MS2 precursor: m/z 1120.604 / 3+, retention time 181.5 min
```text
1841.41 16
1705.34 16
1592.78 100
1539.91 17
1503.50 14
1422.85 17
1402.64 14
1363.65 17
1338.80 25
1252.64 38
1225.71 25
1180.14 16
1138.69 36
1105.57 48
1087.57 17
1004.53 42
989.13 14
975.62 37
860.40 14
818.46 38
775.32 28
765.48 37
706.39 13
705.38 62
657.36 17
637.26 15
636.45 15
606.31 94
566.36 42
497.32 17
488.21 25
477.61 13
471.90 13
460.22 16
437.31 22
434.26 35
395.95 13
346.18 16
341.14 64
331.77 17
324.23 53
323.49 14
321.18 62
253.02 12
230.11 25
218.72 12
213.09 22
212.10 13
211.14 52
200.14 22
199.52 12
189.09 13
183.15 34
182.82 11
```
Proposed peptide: AKPLILEPIYSLTVQTPDQFTGEIVGDISSK
Conf.: very high, 99%
Next best: none in contention
Elemental formula: C153H247N35O49 | Theoretical neutral mass: 3358.7912 Da | Cleavages seen: 16 of 30 | Order taken from the database: A1-K2, P3-L6, P8-I9, T13-T16, P17-Q19, G22-E23, G26-D27, S29-K31
Ion assignments:
183.15 int PL-CO
200.14 b2
211.14 int PL
212.10 int QT-H2O
213.09 int PD
230.11 int QT
321.18 y3
324.23 int PLI
341.14 int PDQ
434.26 y4
437.31 int PLIL
488.21 int PDQF
566.36 int PLILE
606.31 y6
636.45 b6
705.38 y7
765.48 b7
818.46 y8
975.62 b9
1004.53 y10
1087.57 y11-H2O
1105.57 y11
1138.69 b10
1225.71 b11
1252.64 y12
1338.80 b12
1592.78 y15

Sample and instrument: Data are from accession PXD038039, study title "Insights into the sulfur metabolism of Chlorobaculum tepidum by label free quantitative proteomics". Material from Chlorobaculum tepidum TLS was analysed. Sample conditions: material: whole cell lysate; time: 20 hours post incubation. Proteins were cut into peptides with trypsin. Acquired with HCD fragmentation.